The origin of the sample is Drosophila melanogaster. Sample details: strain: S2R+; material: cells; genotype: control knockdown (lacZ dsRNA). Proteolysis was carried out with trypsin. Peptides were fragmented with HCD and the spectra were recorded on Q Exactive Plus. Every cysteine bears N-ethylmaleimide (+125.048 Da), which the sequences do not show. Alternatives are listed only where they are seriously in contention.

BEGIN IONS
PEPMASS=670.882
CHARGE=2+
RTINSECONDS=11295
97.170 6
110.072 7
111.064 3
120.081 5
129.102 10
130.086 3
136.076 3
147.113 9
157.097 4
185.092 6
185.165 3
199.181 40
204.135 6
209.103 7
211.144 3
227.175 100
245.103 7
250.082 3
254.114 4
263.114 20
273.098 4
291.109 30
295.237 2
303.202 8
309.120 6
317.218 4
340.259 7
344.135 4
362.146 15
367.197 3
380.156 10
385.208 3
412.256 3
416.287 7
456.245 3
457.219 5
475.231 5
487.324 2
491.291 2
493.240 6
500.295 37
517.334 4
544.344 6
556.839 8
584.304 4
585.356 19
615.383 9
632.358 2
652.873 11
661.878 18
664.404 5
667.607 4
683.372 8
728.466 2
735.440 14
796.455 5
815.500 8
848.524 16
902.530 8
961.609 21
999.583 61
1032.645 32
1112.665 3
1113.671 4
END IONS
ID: [Acetyl]-EHALLAFTLGVK
Reliability: moderate
Other contenders: none found
Explained peaks:
  147.113 y1
  303.202 y3
  416.287 y4
  517.334 y5
  664.404 y6
  735.440 y7
  848.524 y8
  961.609 y9
  1032.645 y10
  585.356 y11 2+
  309.120 b2
  380.156 b3
  493.240 b4
  129.102 y1-H2O
  130.086 y1-NH3
  291.109 b2-H2O
  362.146 b3-H2O
  475.231 b4-H2O
  661.878 parent-H2O 2+
  110.072 imm(H)
  120.081 imm(F)